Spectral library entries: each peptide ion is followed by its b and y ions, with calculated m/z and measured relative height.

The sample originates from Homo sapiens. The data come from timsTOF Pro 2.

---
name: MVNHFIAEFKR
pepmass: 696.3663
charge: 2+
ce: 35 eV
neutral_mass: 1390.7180
msms:
- [303.214, 215, "y2"]
- [450.282, 677, "y3"]
- [482.218, 738, "b4"]
- [579.325, 169, "y4"]
- [629.286, 1000, "b5"]
- [650.362, 200, "y5"]
- [763.446, 923, "y6"]
- [910.515, 631, "y7"]
- [942.450, 969, "b8"]
- [1047.573, 169, "y8"]
- [1161.616, 169, "y9"]

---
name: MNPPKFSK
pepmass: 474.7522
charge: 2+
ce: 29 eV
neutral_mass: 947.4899
msms:
- [234.145, 333, "y2"]
- [246.091, 667, "b2"]
- [381.213, 310, "y3"]
- [509.308, 452, "y4"]
- [568.291, 488, "b5"]
- [606.361, 702, "y5"]
- [703.414, 1000, "y6"]
- [817.457, 690, "y7"]

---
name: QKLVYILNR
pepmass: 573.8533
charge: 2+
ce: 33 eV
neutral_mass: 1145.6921
msms:
- [370.245, 347, "b3"]
- [402.246, 438, "y3"]
- [515.330, 688, "y4"]
- [678.393, 1000, "y5"]
- [745.461, 76, "b6"]
- [777.462, 847, "y6"]
- [890.546, 806, "y7"]
- [972.588, 299, "b8"]
- [1018.641, 167, "y8"]

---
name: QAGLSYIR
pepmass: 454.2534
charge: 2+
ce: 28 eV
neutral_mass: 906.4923
msms:
- [175.119, 58, "y1"]
- [257.124, 288, "b3"]
- [288.203, 298, "y2"]
- [370.208, 246, "b4"]
- [451.266, 288, "y3"]
- [538.298, 1000, "y4"]
- [651.382, 366, "y5"]
- [708.404, 309, "y6"]
- [733.388, 131, "b7"]
- [779.441, 262, "y7"]

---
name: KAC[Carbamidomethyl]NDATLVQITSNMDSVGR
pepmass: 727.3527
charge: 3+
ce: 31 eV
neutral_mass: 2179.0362
msms:
- [232.140, 250, "y2"]
- [331.209, 361, "y3"]
- [360.170, 241, "b3"]
- [381.166, 1000, "b7^2"]
- [389.679, 907, "y7^2"]
- [418.241, 444, "y4"]
- [433.195, 444, "y8^2"]
- [437.708, 481, "b8^2"]
- [483.719, 315, "y9^2"]
- [487.242, 667, "b9^2"]
- [533.268, 241, "y5"]
- [540.261, 648, "y10^2"]
- [551.271, 602, "b10^2"]
- [589.240, 935, "b5"]
- [604.290, 444, "y11^2"]
- [607.814, 222, "b11^2"]
- [658.337, 537, "b12^2"]
- [660.277, 491, "b6"]
- [664.308, 611, "y6"]
- [760.891, 222, "y14^2"]
- [761.325, 426, "b7"]
- [778.351, 398, "y7"]
- [865.383, 657, "y8"]
- [874.409, 621, "b8"]
- [881.909, 639, "b16^2"]
- [966.431, 676, "y9"]
- [973.477, 741, "b9"]
- [1079.515, 481, "y10"]
- [1101.536, 130, "b10"]
- [1207.574, 269, "y11"]
- [1214.620, 120, "b11"]
- [1315.667, 222, "b12"]

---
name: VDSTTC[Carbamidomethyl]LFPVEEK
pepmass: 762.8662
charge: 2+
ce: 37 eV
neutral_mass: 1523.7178
msms:
- [276.155, 286, "y2"]
- [302.135, 543, "b3"]
- [405.198, 843, "y3"]
- [601.319, 1000, "y5"]
- [748.388, 586, "y6"]
- [777.345, 157, "b7"]
- [861.472, 371, "y7"]
- [924.413, 300, "b8"]
- [1021.466, 357, "b9"]
- [1021.502, 428, "y8"]
- [1122.550, 386, "y9"]
- [1223.598, 657, "y10"]
- [1310.630, 143, "y11"]
- [1425.657, 329, "y12"]

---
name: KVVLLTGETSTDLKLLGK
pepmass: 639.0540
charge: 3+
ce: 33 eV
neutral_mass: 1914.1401
msms:
- [317.218, 658, "y3"]
- [430.302, 288, "y4"]
- [538.322, 918, "y10^2"]
- [553.407, 356, "b5"]
- [558.397, 781, "y5"]
- [565.327, 1000, "b11^2"]
- [622.840, 1000, "b12^2"]
- [631.354, 822, "y12^2"]
- [671.481, 438, "y6"]
- [681.877, 822, "y13^2"]
- [711.476, 315, "b7"]
- [738.419, 699, "y14^2"]
- [786.508, 178, "y7"]
- [840.519, 521, "b8"]
- [844.496, 603, "y16^2"]
- [887.556, 301, "y8"]
- [974.588, 151, "y9"]
- [1075.636, 493, "y10"]
- [1129.646, 137, "b11"]
- [1362.747, 699, "y13"]

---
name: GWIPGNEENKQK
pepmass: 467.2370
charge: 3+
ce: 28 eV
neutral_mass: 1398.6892
msms:
- [244.108, 729, "b2"]
- [357.192, 135, "b3"]
- [388.201, 676, "y6^2"]
- [403.266, 351, "y3"]
- [445.222, 608, "y7^2"]
- [517.309, 311, "y4"]
- [522.259, 1000, "y9^2"]
- [646.352, 527, "y5"]
- [775.394, 500, "y6"]
- [946.459, 581, "y8"]

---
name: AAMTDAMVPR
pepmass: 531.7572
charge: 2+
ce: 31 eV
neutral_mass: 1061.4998
msms:
- [272.172, 287, "y2"]
- [371.240, 456, "y3"]
- [490.197, 152, "b5"]
- [502.281, 597, "y4"]
- [561.234, 64, "b6"]
- [573.318, 1000, "y5"]
- [688.345, 737, "y6"]
- [789.392, 749, "y7"]
- [920.433, 333, "y8"]
- [991.470, 123, "y9"]

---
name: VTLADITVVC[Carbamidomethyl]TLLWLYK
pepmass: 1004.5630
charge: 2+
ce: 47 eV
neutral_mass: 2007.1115
msms:
- [385.245, 1000, "b4"]
- [500.271, 256, "b5"]
- [609.340, 488, "y4"]
- [613.356, 512, "b6"]
- [714.403, 535, "b7"]
- [722.424, 558, "y5"]
- [1096.586, 512, "y8"]
- [1195.654, 860, "y9"]
- [1294.723, 535, "y10"]
- [1395.771, 233, "y11"]
- [1508.854, 488, "y12"]

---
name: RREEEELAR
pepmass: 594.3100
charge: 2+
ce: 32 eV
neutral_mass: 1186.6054
msms:
- [617.325, 211, "y5"]
- [746.368, 175, "y6"]
- [875.411, 1000, "y7"]
- [1013.501, 193, "b8"]
- [1031.512, 982, "y8"]

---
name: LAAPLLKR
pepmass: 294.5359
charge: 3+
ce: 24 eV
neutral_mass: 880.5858
msms:
- [303.214, 337, "y2"]
- [313.721, 1000, "y5^2"]
- [349.240, 229, "y6^2"]
- [416.298, 476, "y3"]
- [529.382, 584, "y4"]
- [626.435, 187, "y5"]

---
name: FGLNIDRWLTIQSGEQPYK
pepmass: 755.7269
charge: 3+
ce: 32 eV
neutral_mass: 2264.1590
msms:
- [318.181, 143, "b3"]
- [407.229, 829, "y3"]
- [432.224, 471, "b4"]
- [545.308, 657, "b5"]
- [558.303, 657, "b9^2"]
- [608.827, 543, "b10^2"]
- [660.335, 143, "b6"]
- [665.369, 657, "b11^2"]
- [721.352, 1000, "y6"]
- [729.399, 729, "b12^2"]
- [808.384, 457, "y7"]
- [816.436, 157, "b7"]
- [936.442, 700, "y8"]
- [974.500, 143, "y16^2"]
- [1049.526, 143, "y9"]
- [1115.600, 743, "b9"]
- [1150.574, 157, "y10"]
- [1216.647, 186, "b10"]

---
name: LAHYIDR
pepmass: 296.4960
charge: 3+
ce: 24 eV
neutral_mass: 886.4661
msms:
- [290.146, 983, "y2"]
- [352.180, 1000, "y5^2"]
- [403.230, 879, "y3"]
- [566.293, 1000, "y4"]
- [703.352, 845, "y5"]